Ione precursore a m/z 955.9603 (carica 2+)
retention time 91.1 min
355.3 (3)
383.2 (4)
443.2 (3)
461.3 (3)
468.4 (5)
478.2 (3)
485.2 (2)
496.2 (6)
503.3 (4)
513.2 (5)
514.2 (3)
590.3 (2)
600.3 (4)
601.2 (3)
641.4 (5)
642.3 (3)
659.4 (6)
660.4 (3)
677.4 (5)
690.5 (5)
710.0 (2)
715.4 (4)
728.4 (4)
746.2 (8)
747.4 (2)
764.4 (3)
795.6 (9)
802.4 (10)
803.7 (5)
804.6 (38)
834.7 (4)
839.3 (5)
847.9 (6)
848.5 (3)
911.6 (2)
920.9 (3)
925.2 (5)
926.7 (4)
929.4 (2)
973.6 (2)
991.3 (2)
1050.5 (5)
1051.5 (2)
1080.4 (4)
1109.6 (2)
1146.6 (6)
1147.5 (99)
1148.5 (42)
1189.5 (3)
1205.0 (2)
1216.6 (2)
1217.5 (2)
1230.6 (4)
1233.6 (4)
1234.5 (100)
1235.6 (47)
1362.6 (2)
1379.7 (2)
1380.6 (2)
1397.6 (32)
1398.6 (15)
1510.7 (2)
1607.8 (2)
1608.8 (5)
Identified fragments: 513.2 (y5), 600.3 (y6), 715.4 (y7), 802.4 (y8), 1050.5 (y10), 1147.5 (y11), 1234.5 (y12), 1397.6 (y13), 1510.7 (y14), 1607.8 (y15), 804.6 (y15 2+), 847.9 (y16 2+), 514.2 (b5), 677.4 (b6), 764.4 (b7), 1109.6 (b10), 1216.6 (y12-H2O), 1217.5 (y12-NH3), 1379.7 (y13-H2O), 795.6 (y15-H2O 2+), 383.2 (b4-H2O), 659.4 (b6-H2O), 746.2 (b7-H2O), 660.4 (b6-H2O M+1), 747.4 (b7-H2O M+1), 1051.5 (y10 M+1), 1148.5 (y11 M+1), 1235.6 (y12 M+1)
Top hit: ESSPLYSPTFSDSTSAVK[Label:13C(6)15N(2)] 99%
PTMs: a heavy SILAC label on K18
Formula: C77[13C]6H127N17[15N]2O32
Theoretical neutral mass: 1909.9037 Da
From protein: Microtubule-associated protein 1B (MAP1B, P46821)
Species: Homo sapiens
Neutral mass: 1909.906 Da

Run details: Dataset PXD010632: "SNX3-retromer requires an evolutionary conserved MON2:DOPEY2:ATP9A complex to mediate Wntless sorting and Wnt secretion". Species sampled: Homo sapiens. Enzyme: trypsin. Acquisition details: instrument LTQ Orbitrap Velos, fragmentation CID. Fragment tolerance: 0.5 m/z.